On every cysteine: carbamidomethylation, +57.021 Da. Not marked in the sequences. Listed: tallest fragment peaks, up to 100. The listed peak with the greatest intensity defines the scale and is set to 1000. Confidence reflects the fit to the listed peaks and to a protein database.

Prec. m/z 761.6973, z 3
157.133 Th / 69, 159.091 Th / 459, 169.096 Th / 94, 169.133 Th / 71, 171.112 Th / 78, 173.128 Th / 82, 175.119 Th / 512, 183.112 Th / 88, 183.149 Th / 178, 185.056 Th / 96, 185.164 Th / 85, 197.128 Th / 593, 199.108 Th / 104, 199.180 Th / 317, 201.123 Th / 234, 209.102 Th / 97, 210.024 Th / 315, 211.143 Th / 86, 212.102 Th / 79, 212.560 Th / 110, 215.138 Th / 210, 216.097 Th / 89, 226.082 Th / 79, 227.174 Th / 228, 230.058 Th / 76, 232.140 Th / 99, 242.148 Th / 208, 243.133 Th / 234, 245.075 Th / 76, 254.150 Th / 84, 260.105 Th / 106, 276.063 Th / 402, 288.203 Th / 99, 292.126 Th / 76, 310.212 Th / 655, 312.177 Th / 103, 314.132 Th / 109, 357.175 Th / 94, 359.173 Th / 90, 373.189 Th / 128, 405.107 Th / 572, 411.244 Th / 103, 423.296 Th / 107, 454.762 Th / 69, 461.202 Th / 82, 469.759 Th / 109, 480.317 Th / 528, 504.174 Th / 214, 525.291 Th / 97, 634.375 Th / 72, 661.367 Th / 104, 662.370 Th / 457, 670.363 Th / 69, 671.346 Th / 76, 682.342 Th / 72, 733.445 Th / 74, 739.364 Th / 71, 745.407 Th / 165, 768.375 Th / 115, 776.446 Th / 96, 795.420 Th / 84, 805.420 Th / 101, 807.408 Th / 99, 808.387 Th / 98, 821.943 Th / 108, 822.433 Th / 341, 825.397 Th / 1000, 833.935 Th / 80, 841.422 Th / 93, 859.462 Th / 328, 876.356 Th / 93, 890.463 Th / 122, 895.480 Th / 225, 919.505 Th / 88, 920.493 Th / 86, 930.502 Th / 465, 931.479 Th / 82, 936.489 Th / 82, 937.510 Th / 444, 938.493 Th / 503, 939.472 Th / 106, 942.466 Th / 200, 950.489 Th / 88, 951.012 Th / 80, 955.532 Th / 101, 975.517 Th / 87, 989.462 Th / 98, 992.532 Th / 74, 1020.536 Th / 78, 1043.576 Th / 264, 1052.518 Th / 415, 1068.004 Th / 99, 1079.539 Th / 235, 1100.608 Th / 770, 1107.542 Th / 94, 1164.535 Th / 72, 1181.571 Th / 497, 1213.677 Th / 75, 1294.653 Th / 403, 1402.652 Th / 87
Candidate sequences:
1. CDEVMQLLLENLGNENVHR, probability 99%
Modifications: only the fixed ones
Formula: C94H155N29O33S2
Calculated mass: 2282.0784 Da
Mass error: -3.6 ppm
Intensity explained: 31%
Source protein: Importin subunit beta-1 (KPNB1, Q14974)
Identified fragments:
- 825.397: y(7)
- 405.107: b(3)
- 175.119: y(1)
- 938.493: y(8)
- 1181.571: y(10)
- 1052.518: y(9)
- 1294.653: y(11)
- 276.063: b(2)
- 504.174: b(4)
- 373.189: int MQL
- 890.463: y(15) 2+
- 768.375: y(6)
- 312.177: y(2)
- 411.244: y(3)
- 989.462: b(8)
- 525.291: y(4)
- 357.175: int LEN
- 876.356: b(7)
- 359.173: int VMQ
- 931.479: y(16)-NH3 2+
- 1164.535: y(10)-NH3

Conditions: In terms of species, the sample is from Homo sapiens. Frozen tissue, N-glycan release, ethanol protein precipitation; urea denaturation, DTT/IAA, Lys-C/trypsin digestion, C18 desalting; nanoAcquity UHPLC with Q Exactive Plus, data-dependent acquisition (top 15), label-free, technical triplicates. Experimental condition: material: lung tissue; clinical group: lung adenocarcinoma tumor; method: nanoLC-MS/MS, Q Exactive Plus, data-dependent, label-free. Method used for fragmentation: HCD.